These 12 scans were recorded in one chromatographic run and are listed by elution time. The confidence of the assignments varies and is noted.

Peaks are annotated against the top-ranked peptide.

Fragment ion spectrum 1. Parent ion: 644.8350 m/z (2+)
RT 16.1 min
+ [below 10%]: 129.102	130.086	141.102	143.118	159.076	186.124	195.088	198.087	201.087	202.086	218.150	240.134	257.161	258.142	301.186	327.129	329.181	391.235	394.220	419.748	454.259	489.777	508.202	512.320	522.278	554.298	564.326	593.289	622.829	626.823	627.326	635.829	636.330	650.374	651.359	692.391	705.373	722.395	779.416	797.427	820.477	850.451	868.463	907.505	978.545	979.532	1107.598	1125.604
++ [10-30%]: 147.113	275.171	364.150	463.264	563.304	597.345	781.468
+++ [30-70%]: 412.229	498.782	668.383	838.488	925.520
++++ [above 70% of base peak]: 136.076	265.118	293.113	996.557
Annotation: 147.113 (y1) | 218.150 (y2) | 275.171 (y3) | 412.229 (y4) | 597.345 (y5) | 668.383 (y6) | 781.468 (y7) | 391.235 (y7²⁺) | 838.488 (y8) | 419.748 (y8²⁺) | 925.520 (y9) | 463.264 (y9²⁺) | 996.557 (y10) | 498.782 (y10²⁺) | 1125.604 (y11) | 563.304 (y11²⁺) | 293.113 (b2) | 364.150 (b3) | 508.202 (b5) | 129.102 (y1-H2O) | 130.086 (y1-NH3) | 257.161 (y3-H2O) | 258.142 (y3-NH3) | 394.220 (y4-H2O) | 651.359 (y6-NH3) | 907.505 (y9-H2O) | 454.259 (y9-H2O²⁺) | 978.545 (y10-H2O) | 979.532 (y10-NH3) | 489.777 (y10-H2O²⁺) | 1107.598 (y11-H2O) | 554.298 (y11-H2O²⁺) | 265.118 (a2) | 635.829 (parent-H2O²⁺) | 159.076 (internal AS) | 195.088 (internal HG) | 201.087 (internal EA) | 329.181 (internal ASGI) | 136.076 (Y immonium) | 636.330 (parent-H2O²⁺ iso1)
Candidates:
- YEASGIAK[+57.0215]HGAK | leaning

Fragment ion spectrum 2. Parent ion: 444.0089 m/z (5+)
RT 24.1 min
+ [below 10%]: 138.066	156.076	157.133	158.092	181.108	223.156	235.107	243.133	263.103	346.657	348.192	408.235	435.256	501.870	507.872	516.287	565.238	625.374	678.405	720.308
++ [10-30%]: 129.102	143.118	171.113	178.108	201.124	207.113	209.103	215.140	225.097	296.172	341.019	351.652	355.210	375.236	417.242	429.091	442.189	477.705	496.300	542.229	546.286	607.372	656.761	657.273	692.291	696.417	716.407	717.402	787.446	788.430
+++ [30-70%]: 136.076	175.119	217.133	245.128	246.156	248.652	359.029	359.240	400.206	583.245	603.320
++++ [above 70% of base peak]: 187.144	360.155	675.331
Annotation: -
Candidates: unassigned

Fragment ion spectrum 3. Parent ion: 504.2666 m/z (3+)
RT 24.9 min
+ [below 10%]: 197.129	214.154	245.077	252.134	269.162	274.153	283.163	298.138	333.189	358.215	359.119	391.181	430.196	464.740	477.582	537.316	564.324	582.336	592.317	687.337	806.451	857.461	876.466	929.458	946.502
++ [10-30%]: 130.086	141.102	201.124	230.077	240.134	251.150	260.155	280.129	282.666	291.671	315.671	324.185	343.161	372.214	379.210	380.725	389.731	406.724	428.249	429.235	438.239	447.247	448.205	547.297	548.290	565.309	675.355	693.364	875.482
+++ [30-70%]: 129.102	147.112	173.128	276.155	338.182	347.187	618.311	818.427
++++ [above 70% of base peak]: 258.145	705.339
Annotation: 147.112 (y1) | 276.155 (y2) | 391.181 (y3) | 448.205 (y4) | 618.311 (y6) | 705.339 (y7) | 818.427 (y8) | 428.249 (b3) | 565.309 (b4) | 283.163 (b4²⁺) | 693.364 (b5) | 347.187 (b5²⁺) | 806.451 (b6) | 447.247 (b7²⁺) | 129.102 (y1-H2O) | 130.086 (y1-NH3) | 258.145 (y2-H2O) | 430.196 (y4-H2O) | 687.337 (y7-H2O) | 929.458 (y9-NH3) | 464.740 (y9-H2O²⁺) | 298.138 (b2-NH3) | 547.297 (b4-H2O) | 548.290 (b4-NH3) | 274.153 (b4-H2O²⁺) | 675.355 (b5-H2O) | 338.182 (b5-H2O²⁺) | 875.482 (b7-H2O) | 876.466 (b7-NH3) | 438.239 (b7-H2O²⁺) | 537.316 (a4) | 173.128 (internal IS-CO) | 201.124 (internal IS) | 230.077 (internal GGD) | 245.077 (internal DE) | 251.150 (internal IH) | 343.161 (internal LGGD) | 359.119 (internal GGDE) | 379.210 (internal IHQ)
Candidates:
- [+57.0215]-EKIHQISLGGDEK | doubtful
- EK[+57.0215]IHQISLGGDEK | doubtful
- E[+57.0215]KIHQISLGGDEK | doubtful
- EKIH[+57.0215]QISLGGDEK | doubtful
These differ only in where the modification sits.

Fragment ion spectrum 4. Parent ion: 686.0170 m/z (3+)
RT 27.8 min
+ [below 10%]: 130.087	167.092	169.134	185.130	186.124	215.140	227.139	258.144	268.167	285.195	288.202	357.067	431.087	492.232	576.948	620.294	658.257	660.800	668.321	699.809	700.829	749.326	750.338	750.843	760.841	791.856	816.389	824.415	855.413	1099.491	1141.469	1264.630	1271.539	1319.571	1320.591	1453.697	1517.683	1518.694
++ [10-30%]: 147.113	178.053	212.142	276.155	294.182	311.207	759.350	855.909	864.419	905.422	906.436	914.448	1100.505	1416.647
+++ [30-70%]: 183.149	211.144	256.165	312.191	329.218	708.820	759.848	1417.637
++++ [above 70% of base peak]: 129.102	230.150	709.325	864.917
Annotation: 147.113 (y1) | 276.155 (y2) | 492.232 (y4) | 620.294 (y5) | 749.326 (y6) | 905.422 (y8) | 1099.491 (y9) | 1319.571 (y11) | 1416.647 (y12) | 708.820 (y12²⁺) | 1517.683 (y13) | 759.350 (y13²⁺) | 864.419 (y15²⁺) | 230.150 (b2) | 329.218 (b3) | 129.102 (y1-H2O) | 130.087 (y1-NH3) | 258.144 (y2-H2O) | 699.809 (y12-H2O²⁺) | 750.338 (y13-H2O²⁺) | 750.843 (y13-NH3²⁺) | 855.413 (y15-H2O²⁺) | 855.909 (y15-NH3²⁺) | 212.142 (b2-H2O) | 311.207 (b3-H2O) | 312.191 (b3-NH3) | 183.149 (internal PL-CO) | 211.144 (internal PL) | 215.140 (internal LT) | 1518.694 (y13 iso1)
Candidates:
- TKVPLTPGYH[+57.0215]GVEQSEEK | leaning

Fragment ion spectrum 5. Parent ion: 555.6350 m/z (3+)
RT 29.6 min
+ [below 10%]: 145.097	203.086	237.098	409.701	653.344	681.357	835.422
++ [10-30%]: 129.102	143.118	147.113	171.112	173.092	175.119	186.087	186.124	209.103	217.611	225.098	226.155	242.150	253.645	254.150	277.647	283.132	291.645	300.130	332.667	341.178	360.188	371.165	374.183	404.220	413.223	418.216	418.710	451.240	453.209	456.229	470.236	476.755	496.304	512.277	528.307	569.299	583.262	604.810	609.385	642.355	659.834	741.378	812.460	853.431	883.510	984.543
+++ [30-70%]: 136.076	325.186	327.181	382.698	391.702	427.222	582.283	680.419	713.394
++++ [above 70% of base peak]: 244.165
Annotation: 147.113 (y1) | 244.165 (y2) | 528.307 (y5) | 642.355 (y6) | 713.394 (y7) | 812.460 (y8) | 883.510 (y9) | 984.543 (y10) | 451.240 (b4) | 582.283 (b5) | 291.645 (b5²⁺) | 681.357 (b6) | 341.178 (b6²⁺) | 391.702 (b7²⁺) | 853.431 (b8) | 427.222 (b8²⁺) | 476.755 (b9²⁺) | 512.277 (b10²⁺) | 569.299 (b11²⁺) | 604.810 (b12²⁺) | 129.102 (y1-H2O) | 226.155 (y2-H2O) | 217.611 (b4-NH3²⁺) | 283.132 (b5-NH3²⁺) | 332.667 (b6-NH3²⁺) | 382.698 (b7-H2O²⁺) | 835.422 (b8-H2O) | 418.216 (b8-H2O²⁺) | 418.710 (b8-NH3²⁺) | 143.118 (internal AV-CO) | 145.097 (internal TA-CO) | 171.112 (internal AV) | 173.092 (internal TA) | 186.087 (internal AN) | 242.150 (internal AVA) | 300.130 (internal NAN) | 371.165 (internal ANAN)
Candidates:
- HGAK[+57.0215]MVTAVANANVPK | tentative
- H[+57.0215]GAKMVTAVANANVPK | doubtful
- [+57.0215]-HGAKMVTAVANANVPK | doubtful
These differ only in where the modification sits.

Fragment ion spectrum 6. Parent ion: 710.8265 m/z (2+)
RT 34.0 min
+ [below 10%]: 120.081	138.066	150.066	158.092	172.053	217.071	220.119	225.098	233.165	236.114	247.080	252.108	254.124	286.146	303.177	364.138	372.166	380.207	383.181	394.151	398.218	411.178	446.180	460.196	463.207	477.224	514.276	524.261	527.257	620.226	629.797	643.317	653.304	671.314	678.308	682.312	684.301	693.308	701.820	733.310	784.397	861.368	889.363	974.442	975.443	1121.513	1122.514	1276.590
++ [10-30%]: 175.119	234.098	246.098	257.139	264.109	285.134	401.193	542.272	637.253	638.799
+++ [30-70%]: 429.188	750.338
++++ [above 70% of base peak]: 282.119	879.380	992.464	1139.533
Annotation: 175.119 (y1) | 303.177 (y2) | 477.224 (y3) | 637.253 (y4) | 750.338 (y5) | 879.380 (y6) | 992.464 (y7) | 1139.533 (y8) | 1276.590 (y9) | 638.799 (y9²⁺) | 682.312 (y10²⁺) | 282.119 (b3) | 429.188 (b4) | 542.272 (b5) | 671.314 (b6) | 784.397 (b7) | 158.092 (y1-NH3) | 460.196 (y3-NH3) | 620.226 (y4-NH3) | 733.310 (y5-NH3) | 861.368 (y6-H2O) | 975.443 (y7-NH3) | 1121.513 (y8-H2O) | 1122.514 (y8-NH3) | 629.797 (y9-H2O²⁺) | 264.109 (b3-H2O) | 411.178 (b4-H2O) | 524.261 (b5-H2O) | 653.304 (b6-H2O) | 254.124 (a3) | 401.193 (a4) | 514.276 (a5) | 643.317 (a6) | 701.820 (parent-H2O²⁺) | 225.098 (internal SH) | 257.139 (internal HF-CO) | 285.134 (internal HF) | 372.166 (internal SHF) | 398.218 (internal HFI) | 527.257 (internal HFIE) | 120.081 (F immonium)
Candidates:
- GSHFIELC[+57.0215]C[+71.0371]QR | fairly confident

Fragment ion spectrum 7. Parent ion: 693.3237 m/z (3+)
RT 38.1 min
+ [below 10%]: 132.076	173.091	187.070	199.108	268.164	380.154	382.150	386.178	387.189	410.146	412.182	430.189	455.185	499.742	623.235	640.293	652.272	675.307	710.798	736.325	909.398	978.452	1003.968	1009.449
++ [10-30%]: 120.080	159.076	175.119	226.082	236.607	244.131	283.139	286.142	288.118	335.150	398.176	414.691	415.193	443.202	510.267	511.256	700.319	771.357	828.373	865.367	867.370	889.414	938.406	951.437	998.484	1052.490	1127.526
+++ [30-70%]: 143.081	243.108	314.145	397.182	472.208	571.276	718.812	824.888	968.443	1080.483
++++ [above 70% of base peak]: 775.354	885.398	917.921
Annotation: 175.119 (y1) | 335.150 (y2) | 472.208 (y3) | 236.607 (y3²⁺) | 571.276 (y4) | 286.142 (y4²⁺) | 700.319 (y5) | 771.357 (y6) | 386.178 (y6²⁺) | 828.373 (y7) | 414.691 (y7²⁺) | 885.398 (y8) | 443.202 (y8²⁺) | 998.484 (y9) | 499.742 (y9²⁺) | 1127.526 (y10) | 718.812 (y13²⁺) | 775.354 (y14²⁺) | 824.888 (y15²⁺) | 889.414 (y16²⁺) | 917.921 (y17²⁺) | 968.443 (y18²⁺) | 1003.968 (y19²⁺) | 143.081 (b2) | 244.131 (b3) | 430.189 (b5) | 951.437 (b10) | 1080.483 (b11) | 455.185 (y3-NH3) | 283.139 (b4-H2O) | 412.182 (b5-H2O) | 1052.490 (a11) | 159.076 (internal TG) | 173.091 (internal AT) | 187.070 (internal GE) | 288.118 (internal TGE) | 387.189 (internal TGEV)
Candidates:
- AATGEVISAEELGGAEVHC[+57.0215]R with a sodium ion in place of a proton (+21.982 Da); the site is not settled | fairly confident

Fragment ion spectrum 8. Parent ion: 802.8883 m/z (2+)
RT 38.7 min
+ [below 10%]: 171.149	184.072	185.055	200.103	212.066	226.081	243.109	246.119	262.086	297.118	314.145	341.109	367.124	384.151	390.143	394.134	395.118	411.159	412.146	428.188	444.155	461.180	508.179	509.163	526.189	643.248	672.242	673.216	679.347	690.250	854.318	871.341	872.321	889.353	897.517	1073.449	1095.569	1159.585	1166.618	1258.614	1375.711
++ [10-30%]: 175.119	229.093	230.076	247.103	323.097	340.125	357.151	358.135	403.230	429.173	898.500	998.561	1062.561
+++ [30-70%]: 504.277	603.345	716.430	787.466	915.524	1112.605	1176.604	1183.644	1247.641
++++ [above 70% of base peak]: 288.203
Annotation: 175.119 (y1) | 288.203 (y2) | 403.230 (y3) | 504.277 (y4) | 603.345 (y5) | 716.430 (y6) | 787.466 (y7) | 915.524 (y8) | 1062.561 (y9) | 1176.604 (y10) | 1247.641 (y11) | 1375.711 (y12) | 230.076 (b2) | 358.135 (b3) | 429.173 (b4) | 690.250 (b6) | 889.353 (b8) | 897.517 (y8-H2O) | 898.500 (y8-NH3) | 998.561 (y9-CH4SO) | 1112.605 (y10-CH4SO) | 1159.585 (y10-NH3) | 1183.644 (y11-CH4SO) | 679.347 (y12-H2O²⁺) | 212.066 (b2-H2O) | 340.125 (b3-H2O) | 341.109 (b3-NH3) | 411.159 (b4-H2O) | 412.146 (b4-NH3) | 526.189 (b5-NH3) | 672.242 (b6-H2O) | 871.341 (b8-H2O) | 872.321 (b8-NH3) | 200.103 (internal QA) | 262.086 (internal NM[+15.9949]) | 314.145 (internal QAN) | 390.143 (internal NM[+15.9949]Q) | 461.180 (internal QANM[+15.9949])
Candidates:
- NN[+0.9840]QANM[+15.9949]QALVTDLR | tentative
- N[+0.9840]NQANM[+15.9949]QALVTDLR | doubtful
These differ only in where the modification sits.

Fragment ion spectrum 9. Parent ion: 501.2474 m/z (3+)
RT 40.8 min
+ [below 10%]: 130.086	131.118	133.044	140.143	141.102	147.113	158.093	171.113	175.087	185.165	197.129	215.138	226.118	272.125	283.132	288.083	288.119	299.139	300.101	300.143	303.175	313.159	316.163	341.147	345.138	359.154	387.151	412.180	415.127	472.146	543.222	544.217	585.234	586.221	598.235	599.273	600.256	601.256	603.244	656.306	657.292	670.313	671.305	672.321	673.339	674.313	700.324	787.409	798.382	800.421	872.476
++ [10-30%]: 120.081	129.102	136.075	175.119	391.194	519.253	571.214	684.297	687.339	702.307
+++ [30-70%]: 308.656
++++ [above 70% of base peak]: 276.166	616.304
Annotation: 175.119 (y1) | 276.166 (y2) | 391.194 (y3) | 519.253 (y4) | 616.304 (y5) | 308.656 (y5²⁺) | 687.339 (y6) | 800.421 (y7) | 316.163 (b2) | 603.244 (b5) | 702.307 (b6) | 158.093 (y1-NH3) | 599.273 (y5-NH3) | 300.143 (y5-NH3²⁺) | 670.313 (y6-NH3) | 585.234 (b5-H2O) | 684.297 (b6-H2O) | 674.313 (a6) | 226.118 (internal PQ) | 272.125 (internal DGV) | 288.083 (internal DDG) | 341.147 (internal PQD) | 345.138 (internal QDT) | 387.151 (internal DDGV) | 412.180 (internal APQD)
Candidates:
- LW[+15.9949]DDGVIAPQDTR | leaning

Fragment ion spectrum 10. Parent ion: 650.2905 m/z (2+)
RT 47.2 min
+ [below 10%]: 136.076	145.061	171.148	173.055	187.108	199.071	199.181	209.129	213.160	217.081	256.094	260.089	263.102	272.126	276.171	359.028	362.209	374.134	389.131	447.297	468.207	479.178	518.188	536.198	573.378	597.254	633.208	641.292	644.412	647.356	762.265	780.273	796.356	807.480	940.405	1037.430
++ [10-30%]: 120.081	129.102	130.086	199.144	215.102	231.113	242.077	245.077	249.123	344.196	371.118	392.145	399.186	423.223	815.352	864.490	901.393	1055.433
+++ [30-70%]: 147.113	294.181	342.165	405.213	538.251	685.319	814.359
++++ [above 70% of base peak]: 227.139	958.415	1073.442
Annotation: 147.113 (y1) | 294.181 (y2) | 423.223 (y3) | 538.251 (y4) | 685.319 (y5) | 814.359 (y6) | 901.393 (y7) | 958.415 (y8) | 1073.442 (y9) | 227.139 (b2) | 342.165 (b3) | 399.186 (b4) | 129.102 (y1-H2O) | 130.086 (y1-NH3) | 276.171 (y2-H2O) | 405.213 (y3-H2O) | 796.356 (y6-H2O) | 940.405 (y8-H2O) | 1055.433 (y9-H2O) | 209.129 (b2-H2O) | 468.207 (b5-H2O) | 597.254 (b6-H2O) | 199.144 (a2) | 145.061 (internal GS) | 173.055 (internal DG) | 187.108 (internal VD-CO) | 199.071 (internal SE-H2O) | 215.102 (internal VD) | 217.081 (internal SE) | 242.077 (internal DGS-H2O) | 245.077 (internal DE) | 260.089 (internal DGS) | 263.102 (internal FD) | 272.126 (internal VDG) | 374.134 (internal EFD-H2O) | 389.131 (internal DGSE) | 392.145 (internal EFD) | 479.178 (internal SEFD) | 120.081 (F immonium)
Candidates:
- [+27.9949]-VVDGSEFDEFK | fairly confident

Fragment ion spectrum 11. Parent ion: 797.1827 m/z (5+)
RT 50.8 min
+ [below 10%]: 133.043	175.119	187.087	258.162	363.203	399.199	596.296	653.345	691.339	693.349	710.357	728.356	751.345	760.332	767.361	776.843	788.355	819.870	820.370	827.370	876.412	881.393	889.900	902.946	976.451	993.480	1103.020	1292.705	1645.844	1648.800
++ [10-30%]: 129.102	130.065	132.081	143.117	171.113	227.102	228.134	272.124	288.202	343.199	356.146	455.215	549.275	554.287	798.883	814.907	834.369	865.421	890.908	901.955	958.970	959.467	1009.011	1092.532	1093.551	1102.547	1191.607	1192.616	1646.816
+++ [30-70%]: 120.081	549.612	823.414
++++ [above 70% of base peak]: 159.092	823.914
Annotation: 399.199 (y3) | 728.356 (y6) | 865.421 (y7) | 993.480 (y8) | 1092.532 (y9) | 1191.607 (y10) | 710.357 (y12²⁺) | 1645.844 (y14) | 823.414 (y14²⁺) | 549.275 (y14³⁺) | 958.970 (y17²⁺) | 171.113 (b2) | 228.134 (b3) | 889.900 (b16²⁺) | 129.102 (y1-H2O) | 976.451 (y8-NH3) | 814.907 (y14-NH3²⁺) | 881.393 (b16-NH3²⁺) | 143.117 (a2) | 272.124 (internal VDG) | 356.146 (internal PEE) | 455.215 (internal VPEE) | 653.345 (internal PEEVVV) | 120.081 (F immonium) | 133.043 (C(cam) immonium) | 159.092 (W immonium) | 549.612 (y14³⁺ iso1) | 823.914 (y14²⁺ iso1) | 959.467 (y17²⁺ iso1) | 1192.616 (y10 iso1)
Candidates:
- VAGYGMIEHGQQSC[+57.0215]FLWVDGVPEEVVVQHSELHDK via the M+2 peak | fairly confident

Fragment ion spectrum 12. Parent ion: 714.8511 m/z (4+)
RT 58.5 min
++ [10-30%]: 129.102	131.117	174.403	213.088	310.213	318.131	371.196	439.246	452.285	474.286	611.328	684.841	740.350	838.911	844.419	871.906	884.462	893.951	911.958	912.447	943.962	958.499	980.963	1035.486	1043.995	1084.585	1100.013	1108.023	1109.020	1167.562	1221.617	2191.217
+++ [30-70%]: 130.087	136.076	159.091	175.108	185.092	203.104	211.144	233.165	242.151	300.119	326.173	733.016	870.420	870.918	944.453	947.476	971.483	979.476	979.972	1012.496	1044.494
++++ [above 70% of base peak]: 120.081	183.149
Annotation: 474.286 (y3) | 884.462 (y6) | 971.483 (y7) | 1084.585 (y8) | 1221.617 (y9) | 611.328 (y9²⁺) | 684.841 (y10²⁺) | 870.420 (y13²⁺) | 943.962 (y14²⁺) | 979.476 (y15²⁺) | 1043.995 (y16²⁺) | 1108.023 (y17²⁺) | 203.104 (b2) | 318.131 (b3) | 740.350 (y11-NH3²⁺) | 911.958 (y14-CH4SO²⁺) | 947.476 (y15-CH4SO²⁺) | 1035.486 (y16-NH3²⁺) | 185.092 (b2-H2O) | 300.119 (b3-H2O) | 175.108 (a2) | 326.173 (internal DPL) | 371.196 (internal LQE) | 120.081 (F immonium) | 159.091 (W immonium) | 870.918 (y13²⁺ iso1) | 979.972 (y15²⁺ iso1) | 1044.494 (y16²⁺ iso1)
Candidates:
- TTDPLLQEAFGWQM[+15.9949]HLSSHWIWR via the M+1 peak | fairly confident

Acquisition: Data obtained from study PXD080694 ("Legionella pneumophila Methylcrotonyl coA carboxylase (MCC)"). The study's record names Legionella pneumophila subsp. pneumophila and Legionella pneumophila subsp. pneumophila str. Philadelphia 1. Endogenous methylcrotonyl-CoA carboxylase from Legionella pneumophila was purified by affinity chromatography and resolved by SDS-PAGE. Excised gel bands were analysed by mass spectrometry to confirm the protein components identified in the cryo-EM structure. Enzymatic digestion was performed using trypsin. Instrument = Orbitrap Exploris 240.